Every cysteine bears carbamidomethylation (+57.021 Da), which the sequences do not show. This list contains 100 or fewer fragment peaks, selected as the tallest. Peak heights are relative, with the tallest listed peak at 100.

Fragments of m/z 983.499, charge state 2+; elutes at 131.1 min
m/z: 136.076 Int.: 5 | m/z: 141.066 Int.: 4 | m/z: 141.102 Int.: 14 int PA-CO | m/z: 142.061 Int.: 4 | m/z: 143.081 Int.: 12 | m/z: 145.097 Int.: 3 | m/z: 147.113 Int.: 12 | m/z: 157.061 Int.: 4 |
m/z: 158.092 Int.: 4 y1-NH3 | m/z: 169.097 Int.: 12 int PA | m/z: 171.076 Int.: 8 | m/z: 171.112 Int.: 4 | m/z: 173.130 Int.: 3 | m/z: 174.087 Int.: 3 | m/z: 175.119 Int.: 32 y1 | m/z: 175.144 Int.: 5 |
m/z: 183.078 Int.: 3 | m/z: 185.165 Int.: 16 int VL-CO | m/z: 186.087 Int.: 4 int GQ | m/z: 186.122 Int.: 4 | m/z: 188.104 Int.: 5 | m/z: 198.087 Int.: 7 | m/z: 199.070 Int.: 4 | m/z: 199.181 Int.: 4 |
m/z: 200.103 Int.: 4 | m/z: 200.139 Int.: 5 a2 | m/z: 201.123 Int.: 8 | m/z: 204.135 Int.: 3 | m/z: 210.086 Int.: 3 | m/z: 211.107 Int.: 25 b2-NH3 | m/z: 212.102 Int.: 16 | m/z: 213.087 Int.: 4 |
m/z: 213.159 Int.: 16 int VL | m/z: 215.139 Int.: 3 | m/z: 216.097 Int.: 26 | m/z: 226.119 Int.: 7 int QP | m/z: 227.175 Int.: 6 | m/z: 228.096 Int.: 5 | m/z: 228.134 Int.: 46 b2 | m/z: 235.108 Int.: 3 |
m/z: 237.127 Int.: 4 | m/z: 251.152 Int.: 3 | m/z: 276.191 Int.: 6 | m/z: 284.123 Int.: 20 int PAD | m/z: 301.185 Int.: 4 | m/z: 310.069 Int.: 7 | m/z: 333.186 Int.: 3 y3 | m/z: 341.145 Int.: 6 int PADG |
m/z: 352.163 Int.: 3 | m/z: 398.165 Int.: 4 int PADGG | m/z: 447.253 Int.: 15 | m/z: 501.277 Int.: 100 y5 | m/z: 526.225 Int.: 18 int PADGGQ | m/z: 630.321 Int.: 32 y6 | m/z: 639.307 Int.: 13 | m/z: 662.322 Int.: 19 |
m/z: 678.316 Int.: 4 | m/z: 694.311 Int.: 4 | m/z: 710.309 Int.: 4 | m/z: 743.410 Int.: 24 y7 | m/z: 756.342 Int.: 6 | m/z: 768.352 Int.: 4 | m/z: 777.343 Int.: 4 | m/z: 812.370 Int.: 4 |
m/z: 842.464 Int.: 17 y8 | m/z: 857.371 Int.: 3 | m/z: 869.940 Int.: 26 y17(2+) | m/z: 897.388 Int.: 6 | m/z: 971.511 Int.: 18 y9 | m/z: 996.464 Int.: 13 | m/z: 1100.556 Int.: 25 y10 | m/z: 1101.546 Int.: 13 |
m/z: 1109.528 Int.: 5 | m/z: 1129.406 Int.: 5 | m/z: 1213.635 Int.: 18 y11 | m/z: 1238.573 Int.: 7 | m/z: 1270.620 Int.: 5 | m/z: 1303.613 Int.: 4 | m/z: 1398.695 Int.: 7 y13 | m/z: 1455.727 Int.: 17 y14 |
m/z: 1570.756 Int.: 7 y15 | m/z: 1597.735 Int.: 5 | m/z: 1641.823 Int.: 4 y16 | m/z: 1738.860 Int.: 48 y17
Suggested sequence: VQPADGGQLEEVLEPATGR (99%)
Modifications: none
Calculated mass: 1964.9803 Da
Backbone bonds with an ion: 14 of 18
Protein: Aldehyde dehydrogenase 9 family member A1 (ALDH9A1, H1A3Y9)
Neutral mass: 1964.983 Da
Residues the ladder does not order: V1-Q2, G7-Q8, P15-A16, T17-G18

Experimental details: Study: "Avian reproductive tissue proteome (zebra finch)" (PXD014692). In terms of species, the sample is from Taeniopygia guttata. Experimental condition: run type: fraction series; extract: RIPA buffer protein extract, SDS-PAGE in-gel tryptic digest. The protease used was trypsin. MS/MS on Q Exactive, fragmentation by HCD.